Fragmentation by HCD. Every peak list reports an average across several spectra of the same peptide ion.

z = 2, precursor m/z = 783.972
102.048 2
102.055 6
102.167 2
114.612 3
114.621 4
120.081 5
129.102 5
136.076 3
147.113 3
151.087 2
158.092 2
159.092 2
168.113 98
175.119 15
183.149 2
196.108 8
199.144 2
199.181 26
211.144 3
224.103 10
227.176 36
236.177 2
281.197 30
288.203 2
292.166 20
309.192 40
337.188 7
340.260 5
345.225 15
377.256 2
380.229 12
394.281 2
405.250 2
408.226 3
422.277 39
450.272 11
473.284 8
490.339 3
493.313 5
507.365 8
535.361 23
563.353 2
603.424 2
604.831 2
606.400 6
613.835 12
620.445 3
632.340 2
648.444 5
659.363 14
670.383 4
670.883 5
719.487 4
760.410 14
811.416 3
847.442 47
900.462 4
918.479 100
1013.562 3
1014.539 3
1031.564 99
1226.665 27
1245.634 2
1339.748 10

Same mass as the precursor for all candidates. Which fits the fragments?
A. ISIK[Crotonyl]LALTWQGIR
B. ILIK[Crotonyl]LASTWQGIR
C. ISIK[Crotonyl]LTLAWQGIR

The answer is B.

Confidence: 99%
Fragment annotation:
175.119: y1
288.203: y2
345.225: y3
473.284: y4
659.363: y5
760.410: y6
847.442: y7
918.479: y8
1031.564: y9
670.883: y11++
227.176: b2
340.260: b3
158.092: y1-NH3
900.462: y8-H2O
1013.562: y9-H2O
1014.539: y9-NH3
199.181: a2
159.092: imm(W)